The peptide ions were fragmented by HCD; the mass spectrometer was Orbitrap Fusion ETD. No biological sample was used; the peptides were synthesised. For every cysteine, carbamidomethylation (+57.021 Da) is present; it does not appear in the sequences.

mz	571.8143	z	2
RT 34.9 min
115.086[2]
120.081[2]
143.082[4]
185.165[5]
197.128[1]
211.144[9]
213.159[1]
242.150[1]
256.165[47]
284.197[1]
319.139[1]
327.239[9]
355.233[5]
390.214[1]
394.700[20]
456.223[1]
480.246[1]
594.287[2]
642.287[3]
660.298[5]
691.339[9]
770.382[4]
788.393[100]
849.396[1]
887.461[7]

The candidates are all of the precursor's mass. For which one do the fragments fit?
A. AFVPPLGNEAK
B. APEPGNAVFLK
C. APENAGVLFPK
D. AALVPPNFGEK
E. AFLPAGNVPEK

Choice D (AALVPPNFGEK). Series b and y, matched ions: 0 for A, 0 for B, 0 for C, 9 for D and 0 for E.

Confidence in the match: 0.99
Fragment ions:
- 480.246: y4+
- 594.287: y5+
- 691.339: y6+
- 788.393: y7+
- 394.700: y7++
- 887.461: y8+
- 143.082: b2+
- 256.165: b3+
- 355.233: b4+
- 770.382: y7-H2O+
- 115.086: a2+
- 327.239: a4+
- 185.165: int. LV-CO
- 197.128: int. VP
- 213.159: int. LV
- 284.197: int. ALV
- 319.139: int. NFG
- 456.223: int. PPNF
- 642.287: int. PPNFGE
- 120.081: imm F